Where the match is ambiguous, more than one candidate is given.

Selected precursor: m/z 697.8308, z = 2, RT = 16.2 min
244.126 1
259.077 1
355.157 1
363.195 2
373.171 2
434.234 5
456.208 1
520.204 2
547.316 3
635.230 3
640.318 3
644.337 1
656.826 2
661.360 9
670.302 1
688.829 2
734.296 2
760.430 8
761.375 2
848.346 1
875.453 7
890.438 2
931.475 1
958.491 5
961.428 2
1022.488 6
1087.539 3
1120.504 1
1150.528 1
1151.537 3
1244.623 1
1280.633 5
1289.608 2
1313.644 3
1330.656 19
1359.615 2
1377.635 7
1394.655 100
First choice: DKEM(ox)DVNIASTR [very high, 99%]
Mods: oxidation on M4
Matched intensity: 78%
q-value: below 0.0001
Protein match: Inter-alpha-trypsin inhibitor heavy chain H3 isoform X1 (LOC106565161, A0A1S3L906)
Residues: 801-812
Stretches of unproven order: S10-R12
Assigned peaks:
| m/z | ion |
|---|---|
| 244.126 | b2+ |
| 355.157 | b3-H2O+ |
| 363.195 | y3+ |
| 373.171 | b3+ |
| 434.234 | y4+ |
| 456.208 | b4-CH4SO+ |
| 520.204 | b4+ |
| 547.316 | y5+ |
| 635.230 | b5+ |
| 640.318 | y11++ |
| 644.337 | y6-NH3+ |
| 661.360 | y6+ |
| 670.302 | b6-CH4SO+ |
| 688.829 | prec-H2O++ |
| 734.296 | b6+ |
| 760.430 | y7+ |
| 848.346 | b7+ |
| 875.453 | y8+ |
| 958.491 | y9-CH4SO+ |
| 961.428 | b8+ |
| 1022.488 | y9+ |
| 1087.539 | y10-CH4SO+ |
| 1151.537 | y10+ |
| 1394.655 | prec+ |

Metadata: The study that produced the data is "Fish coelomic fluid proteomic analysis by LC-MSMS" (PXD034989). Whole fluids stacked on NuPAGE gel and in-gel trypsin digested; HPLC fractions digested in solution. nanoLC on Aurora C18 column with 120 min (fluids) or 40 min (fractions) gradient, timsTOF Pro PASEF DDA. Proteolytic enzyme: trypsin. Source instrument: timsTOF Pro.